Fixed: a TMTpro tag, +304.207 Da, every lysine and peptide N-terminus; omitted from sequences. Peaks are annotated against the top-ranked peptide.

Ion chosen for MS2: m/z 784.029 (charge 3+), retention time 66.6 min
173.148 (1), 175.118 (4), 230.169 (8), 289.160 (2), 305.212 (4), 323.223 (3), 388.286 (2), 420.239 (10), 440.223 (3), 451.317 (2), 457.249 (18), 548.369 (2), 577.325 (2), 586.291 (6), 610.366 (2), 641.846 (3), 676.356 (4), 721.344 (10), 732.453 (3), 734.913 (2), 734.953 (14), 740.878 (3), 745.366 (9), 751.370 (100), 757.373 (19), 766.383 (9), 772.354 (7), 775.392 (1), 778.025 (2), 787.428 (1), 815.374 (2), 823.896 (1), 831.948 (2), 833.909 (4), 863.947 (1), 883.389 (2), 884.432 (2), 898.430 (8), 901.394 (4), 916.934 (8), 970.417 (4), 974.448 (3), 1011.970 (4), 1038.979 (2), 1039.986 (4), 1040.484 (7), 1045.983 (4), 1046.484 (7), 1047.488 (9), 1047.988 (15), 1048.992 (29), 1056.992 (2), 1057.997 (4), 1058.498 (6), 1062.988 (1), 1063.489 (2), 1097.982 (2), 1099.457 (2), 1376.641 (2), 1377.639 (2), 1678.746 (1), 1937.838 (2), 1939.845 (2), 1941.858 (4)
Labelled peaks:
175.118 y1
289.160 y3
305.212 intact tag
420.239 b1
440.223 y5-NH3
457.249 y5
577.325 b4++
586.291 y6
641.846 b5++
676.356 b6-H3PO4++
721.344 b3
740.878 b7-H3PO4++
751.370 prec-H3PO4+++
766.383 y12-H3PO4++
772.354 y8
778.025 prec-H2O+++
815.374 y12++
823.896 y13-H3PO4++
833.909 b9-H3PO4++
883.389 y9-H2O
898.430 b10-H3PO4++
901.394 y9
916.934 y14-H3PO4++
970.417 y10-H3PO4
1099.457 y11-H3PO4
Putative IDs:
1) DWDKES[+79.9663]EGEEPAGGR - 99%
PTMs: phosphorylation on S6 | Elemental formula: C84[13C]14H151N22[15N]4O38P | Monoisotopic mass: 2349.0771 Da | Neutral mass: 2349.065 Da

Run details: The proteins underwent trypsin digestion. The peptide ions were fragmented by HCD.